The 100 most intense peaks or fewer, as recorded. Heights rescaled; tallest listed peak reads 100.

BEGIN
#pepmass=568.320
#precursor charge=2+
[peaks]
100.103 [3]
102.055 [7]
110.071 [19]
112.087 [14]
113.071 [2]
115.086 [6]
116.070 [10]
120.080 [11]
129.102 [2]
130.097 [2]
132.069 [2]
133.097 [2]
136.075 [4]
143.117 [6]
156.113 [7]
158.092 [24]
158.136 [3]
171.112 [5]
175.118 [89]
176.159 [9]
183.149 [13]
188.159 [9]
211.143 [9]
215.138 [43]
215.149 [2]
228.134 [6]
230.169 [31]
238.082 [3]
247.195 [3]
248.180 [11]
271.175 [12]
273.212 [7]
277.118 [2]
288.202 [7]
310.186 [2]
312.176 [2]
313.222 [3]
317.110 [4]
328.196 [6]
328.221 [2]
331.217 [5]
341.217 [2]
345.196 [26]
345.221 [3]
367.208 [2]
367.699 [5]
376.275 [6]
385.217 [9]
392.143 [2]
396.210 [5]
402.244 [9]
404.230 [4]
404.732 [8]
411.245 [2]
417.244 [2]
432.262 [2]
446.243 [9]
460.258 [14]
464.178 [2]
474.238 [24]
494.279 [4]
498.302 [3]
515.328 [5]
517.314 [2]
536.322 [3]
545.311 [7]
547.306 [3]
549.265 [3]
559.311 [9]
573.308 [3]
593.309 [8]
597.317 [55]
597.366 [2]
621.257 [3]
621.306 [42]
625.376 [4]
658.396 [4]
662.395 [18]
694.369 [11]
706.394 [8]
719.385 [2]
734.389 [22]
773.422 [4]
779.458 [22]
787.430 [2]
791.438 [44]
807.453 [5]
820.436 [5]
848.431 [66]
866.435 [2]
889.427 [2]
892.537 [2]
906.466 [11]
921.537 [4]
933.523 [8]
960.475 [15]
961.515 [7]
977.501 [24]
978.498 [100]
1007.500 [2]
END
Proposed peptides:
1. [+229.1629]-DEFLGGLR, probability 99%
Elemental formula: C48[13C]4H83N12[15N]O15
Share of listed intensity explained: 51%
Bond coverage: 7 of 7
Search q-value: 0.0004
Precursor neutral mass: 1134.625 Da
Residues the ladder does not order: none
Marked peaks:
mz,ion
102.055,E immonium
112.087,R-NH3 immonium
120.080,F immonium
143.117,int(LG-CO)
158.092,y1-NH3+
171.112,int(LG)
175.118,y1+
228.134,int(LGG)
230.169,whole tag
271.175,y2-NH3+
277.118,int(EF)
288.202,y2+
328.196,y3-NH3+
341.217,int(LGGL)
345.196,b1+
345.221,y3+
385.217,y4-NH3+
402.244,y4+
446.243,a2+
474.238,b2+
498.302,y5-NH3+
515.328,y5+
559.311,precursor-H2O++
593.309,a3+
621.306,b3+
662.395,y6+
706.394,a4+
734.389,b4+
773.422,y7-H2O+
791.438,y7+
820.436,a6+
848.431,b6+
933.523,a7+
961.515,b7+

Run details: Sample source (organism): Nematostella vectensis. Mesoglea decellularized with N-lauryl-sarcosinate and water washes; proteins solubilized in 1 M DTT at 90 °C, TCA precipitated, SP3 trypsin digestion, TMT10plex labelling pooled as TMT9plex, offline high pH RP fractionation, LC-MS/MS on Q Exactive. The sample: material: decellularized mesoglea (extracellular matrix). Protein digestion was performed with trypsin. Instrument = Q Exactive.